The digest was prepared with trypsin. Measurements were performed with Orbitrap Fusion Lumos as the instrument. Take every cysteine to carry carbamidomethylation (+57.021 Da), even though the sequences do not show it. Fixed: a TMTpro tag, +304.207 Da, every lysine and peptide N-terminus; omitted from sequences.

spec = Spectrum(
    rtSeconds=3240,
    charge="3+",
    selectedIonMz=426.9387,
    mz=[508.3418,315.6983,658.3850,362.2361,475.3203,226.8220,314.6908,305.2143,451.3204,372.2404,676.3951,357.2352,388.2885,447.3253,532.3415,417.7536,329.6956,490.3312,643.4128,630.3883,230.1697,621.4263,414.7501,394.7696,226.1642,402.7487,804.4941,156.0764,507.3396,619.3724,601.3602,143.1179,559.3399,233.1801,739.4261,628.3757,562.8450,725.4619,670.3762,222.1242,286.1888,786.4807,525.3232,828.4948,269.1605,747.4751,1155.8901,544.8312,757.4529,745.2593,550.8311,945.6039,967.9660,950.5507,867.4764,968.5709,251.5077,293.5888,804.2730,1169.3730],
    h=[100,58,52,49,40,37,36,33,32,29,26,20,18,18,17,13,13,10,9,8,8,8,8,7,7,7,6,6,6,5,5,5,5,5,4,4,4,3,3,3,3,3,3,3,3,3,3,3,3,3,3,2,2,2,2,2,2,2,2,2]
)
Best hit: GIGS[-18.0106]GLGK
How sure: 45%
Observed mass: 1277.794 Da
Ion assignments: 451.3204 y1 +K; 226.1642 y1++; 508.3418 y2 +G; 621.4263 y3 +L; 747.4751 y5 +S[-18.0106]G; 804.4941 y6 +G; 402.7487 y6++; 362.2361 b1 +G; 475.3203 b2 +I; 532.3415 b3 +G; 601.3602 b4 +S[-18.0106]; 658.3850 b5 +G; 828.4948 b7 +LG; 490.3312 y2-H2O; 786.4807 y6-H2O; 447.3253 a2; 630.3883 a5; 305.2143 cleaved tag